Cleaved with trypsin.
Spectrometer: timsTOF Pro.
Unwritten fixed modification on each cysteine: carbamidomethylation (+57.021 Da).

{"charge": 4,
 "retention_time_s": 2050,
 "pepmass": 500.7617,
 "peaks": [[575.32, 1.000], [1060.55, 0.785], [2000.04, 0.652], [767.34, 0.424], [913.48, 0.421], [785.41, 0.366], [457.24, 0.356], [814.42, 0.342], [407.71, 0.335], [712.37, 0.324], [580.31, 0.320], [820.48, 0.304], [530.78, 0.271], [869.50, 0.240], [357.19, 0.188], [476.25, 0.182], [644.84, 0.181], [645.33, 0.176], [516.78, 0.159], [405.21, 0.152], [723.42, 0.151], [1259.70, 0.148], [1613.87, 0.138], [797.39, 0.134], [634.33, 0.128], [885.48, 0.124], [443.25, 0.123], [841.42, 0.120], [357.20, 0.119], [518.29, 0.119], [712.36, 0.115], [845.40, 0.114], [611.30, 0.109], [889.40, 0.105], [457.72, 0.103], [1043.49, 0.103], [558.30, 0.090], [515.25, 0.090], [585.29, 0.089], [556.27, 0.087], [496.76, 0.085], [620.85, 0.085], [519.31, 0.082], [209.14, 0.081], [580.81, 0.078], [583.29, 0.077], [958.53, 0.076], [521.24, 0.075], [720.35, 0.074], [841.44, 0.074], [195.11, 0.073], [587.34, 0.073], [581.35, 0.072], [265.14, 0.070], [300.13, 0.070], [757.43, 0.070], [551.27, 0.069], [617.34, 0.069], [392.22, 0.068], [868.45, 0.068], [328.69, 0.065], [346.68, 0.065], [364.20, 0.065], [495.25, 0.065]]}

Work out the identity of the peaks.
* 575.32 = y_5
* 1060.55 = b_9
* 2000.04 = parent
* 913.48 = b_8
* 457.24 = b_8++
* 814.42 = b_7
* 407.71 = b_7++
* 712.37 = y_6
* 580.31 = b_10++
* 530.78 = b_9++
* 644.84 = b_11++
* 405.21 = y_3
* 797.39 = b_7-NH3
* 841.42 = y_7
* 518.29 = y_4
* 611.30 = b_5-NH3
* 585.29 = y_10-NH3++
* 364.20 = b_6++

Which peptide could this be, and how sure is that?
RRDEAVSVFVEHGLTER - 0.99
Further peaks fit a co-eluting peptide: KFNINFGPQHPAAHGVLR [z=4] - y_5 581.35, b_5 617.34, y_7 723.42, y_8 820.48